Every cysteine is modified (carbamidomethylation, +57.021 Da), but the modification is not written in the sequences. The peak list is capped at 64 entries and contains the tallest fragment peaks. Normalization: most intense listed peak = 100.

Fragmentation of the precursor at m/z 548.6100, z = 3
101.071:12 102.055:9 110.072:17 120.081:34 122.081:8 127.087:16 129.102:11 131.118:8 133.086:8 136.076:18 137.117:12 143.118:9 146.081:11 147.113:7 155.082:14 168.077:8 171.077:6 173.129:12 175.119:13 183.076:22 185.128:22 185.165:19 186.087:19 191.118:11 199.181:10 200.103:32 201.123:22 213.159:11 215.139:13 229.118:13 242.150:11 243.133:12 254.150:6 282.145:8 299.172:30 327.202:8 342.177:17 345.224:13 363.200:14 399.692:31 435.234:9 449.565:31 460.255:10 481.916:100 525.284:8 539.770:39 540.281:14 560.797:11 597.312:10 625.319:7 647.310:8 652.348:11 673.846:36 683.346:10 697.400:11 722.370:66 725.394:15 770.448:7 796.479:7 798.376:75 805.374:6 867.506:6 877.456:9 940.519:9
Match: AQPPEAGPQGLHDLGR selected as M+1, uncertain or AQ(deam)PPEAGPQGLHDLGR, outside chance
The 1 Da shift has two readings: isotope or deamidation.
Protein: Extended synaptotagmin-2 (ESYT2, A0FGR8)
Residues: 720-735
Organism: Homo sapiens
Observed mass: 1642.808 Da (M+1 peak)
Marked peaks (best match): 175.119 is y1 +R; 345.224 is y3 +LG; 460.255 is y4 +D; 597.312 is y5 +H; 525.284 is y10^2+; 560.797 is y11^2+ +A; 625.319 is y12^2+ +E; 673.846 is y13^2+ +P; 449.565 is y13^3+; 722.370 is y14^2+ +P; 481.916 is y14^3+; 200.103 is b2 +AQ; 877.456 is y8-H2O; 183.076 is b2-NH3; 299.172 is QGL internal; 101.071 is Imm-Q; 102.055 is Imm-E; 110.072 is Imm-H

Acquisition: In terms of species, the sample is from Homo sapiens. Protein cleavage by trypsin. The peptide ions were fragmented by HCD.